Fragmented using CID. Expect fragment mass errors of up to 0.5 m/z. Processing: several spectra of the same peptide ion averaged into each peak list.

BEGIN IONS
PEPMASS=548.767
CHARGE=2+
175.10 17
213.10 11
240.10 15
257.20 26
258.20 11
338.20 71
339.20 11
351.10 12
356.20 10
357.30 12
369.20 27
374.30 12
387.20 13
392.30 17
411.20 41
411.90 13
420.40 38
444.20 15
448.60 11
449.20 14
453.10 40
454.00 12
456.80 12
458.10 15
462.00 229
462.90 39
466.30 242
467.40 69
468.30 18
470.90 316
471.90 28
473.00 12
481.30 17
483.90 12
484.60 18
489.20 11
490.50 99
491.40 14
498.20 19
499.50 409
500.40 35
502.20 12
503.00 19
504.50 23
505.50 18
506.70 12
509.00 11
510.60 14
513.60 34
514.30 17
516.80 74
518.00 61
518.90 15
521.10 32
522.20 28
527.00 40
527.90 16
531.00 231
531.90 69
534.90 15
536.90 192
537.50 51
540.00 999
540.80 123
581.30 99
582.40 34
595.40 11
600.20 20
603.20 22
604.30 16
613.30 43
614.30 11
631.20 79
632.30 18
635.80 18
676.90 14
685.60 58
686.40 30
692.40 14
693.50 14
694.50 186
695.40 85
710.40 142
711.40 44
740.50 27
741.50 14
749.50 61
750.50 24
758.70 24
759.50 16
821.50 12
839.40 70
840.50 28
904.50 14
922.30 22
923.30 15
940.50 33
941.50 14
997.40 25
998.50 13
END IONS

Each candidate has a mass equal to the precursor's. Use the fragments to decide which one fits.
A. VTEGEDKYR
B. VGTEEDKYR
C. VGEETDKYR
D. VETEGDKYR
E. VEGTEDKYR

Answer: B
Ion types: b and y; matched: 13 for A, 17 for B, 12 for C, 10 for D and 12 for E.

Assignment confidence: near certain, 99%
Fragment assignments:
m/z 338.20: y2
m/z 466.30: y3
m/z 581.30: y4
m/z 710.40: y5
m/z 839.40: y6
m/z 420.40: y6++
m/z 940.50: y7
m/z 470.90: y7++
m/z 997.40: y8
m/z 499.50: y8++
m/z 631.20: b6
m/z 490.50: y8-H2O++
m/z 369.20: b4-H2O
m/z 613.30: b6-H2O
m/z 462.00: b8++ or y7-H2O++
m/z 540.00: precursor-H2O++
m/z 467.40: y3 iso1
m/z 582.40: y4 iso1
m/z 614.30: b6-H2O iso1
m/z 632.30: b6 iso1
m/z 711.40: y5 iso1
m/z 840.50: y6 iso1
m/z 941.50: y7 iso1
m/z 998.50: y8 iso1